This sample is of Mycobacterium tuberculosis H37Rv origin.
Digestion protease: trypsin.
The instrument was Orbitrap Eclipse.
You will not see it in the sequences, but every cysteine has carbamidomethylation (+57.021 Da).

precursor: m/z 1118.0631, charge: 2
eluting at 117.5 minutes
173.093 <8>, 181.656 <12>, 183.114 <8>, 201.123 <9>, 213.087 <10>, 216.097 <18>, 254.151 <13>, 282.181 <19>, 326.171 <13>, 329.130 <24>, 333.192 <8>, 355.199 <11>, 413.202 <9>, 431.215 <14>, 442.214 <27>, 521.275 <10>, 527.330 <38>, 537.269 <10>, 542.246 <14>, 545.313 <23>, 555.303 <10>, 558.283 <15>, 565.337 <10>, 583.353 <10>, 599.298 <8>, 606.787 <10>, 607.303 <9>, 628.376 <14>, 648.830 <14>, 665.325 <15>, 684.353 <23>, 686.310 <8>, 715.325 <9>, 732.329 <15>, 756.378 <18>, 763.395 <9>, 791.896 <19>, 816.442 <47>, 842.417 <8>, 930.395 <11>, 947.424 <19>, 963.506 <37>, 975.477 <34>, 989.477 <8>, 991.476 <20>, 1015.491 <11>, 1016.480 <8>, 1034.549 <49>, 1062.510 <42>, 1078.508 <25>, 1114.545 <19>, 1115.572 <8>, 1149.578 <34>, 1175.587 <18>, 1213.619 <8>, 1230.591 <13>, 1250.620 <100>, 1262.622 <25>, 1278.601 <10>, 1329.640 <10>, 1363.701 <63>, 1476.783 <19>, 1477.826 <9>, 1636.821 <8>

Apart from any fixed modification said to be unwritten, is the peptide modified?
Negative.

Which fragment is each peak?
m/z 527.330: y5
m/z 628.376: y6
m/z 816.442: y8
m/z 963.506: y9
m/z 1034.549: y10
m/z 1149.578: y11
m/z 1250.620: y12
m/z 1363.701: y13
m/z 1476.783: y14
m/z 1636.821: y15
m/z 431.215: b4
m/z 599.298: b6
m/z 326.171: b3-H2O
m/z 413.202: b4-H2O
m/z 282.181: internal-PAL
m/z 329.130: internal-PAC
m/z 442.214: internal-PACL

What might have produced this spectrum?
LTESPACLITDAFGMTPALAR
Confidence: very high
Could also be: -